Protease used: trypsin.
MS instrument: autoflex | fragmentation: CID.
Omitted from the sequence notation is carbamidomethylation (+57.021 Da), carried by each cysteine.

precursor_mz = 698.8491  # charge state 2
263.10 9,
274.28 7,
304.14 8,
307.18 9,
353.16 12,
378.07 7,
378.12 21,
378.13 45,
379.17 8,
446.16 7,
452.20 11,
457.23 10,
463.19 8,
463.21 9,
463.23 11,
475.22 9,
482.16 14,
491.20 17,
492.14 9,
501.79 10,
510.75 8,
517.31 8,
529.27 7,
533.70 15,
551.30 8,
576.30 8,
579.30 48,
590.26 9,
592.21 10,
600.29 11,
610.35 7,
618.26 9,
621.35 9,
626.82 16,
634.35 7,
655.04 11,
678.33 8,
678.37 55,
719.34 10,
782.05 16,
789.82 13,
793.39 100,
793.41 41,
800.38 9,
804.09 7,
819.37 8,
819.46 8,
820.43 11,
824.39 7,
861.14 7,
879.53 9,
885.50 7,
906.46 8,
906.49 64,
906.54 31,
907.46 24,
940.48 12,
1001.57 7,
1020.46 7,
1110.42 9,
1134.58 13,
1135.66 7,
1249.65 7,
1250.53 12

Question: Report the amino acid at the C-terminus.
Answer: R (arginine).

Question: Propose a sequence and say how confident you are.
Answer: FDDLLDVFWAR (confidence 0.99)

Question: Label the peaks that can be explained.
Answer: 263.10 (b2) | 378.13 (b3) | 457.23 (int(DDLL)) | 491.20 (b4) | 579.30 (y4) | 678.37 (y5) | 719.34 (b6) | 793.39 (y6) | 800.38 (b7-H2O) | 906.49 (y7) | 1001.57 (y8-H2O) | 1134.58 (y9)

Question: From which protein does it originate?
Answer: Peptide methionine sulfoxide reductase A4, chloroplastic (MSRA4, Q336R9), residues 161 to 171 (not unique: other genes encoding it, 2).

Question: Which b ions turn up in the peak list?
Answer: b2, b3, b4 and b6.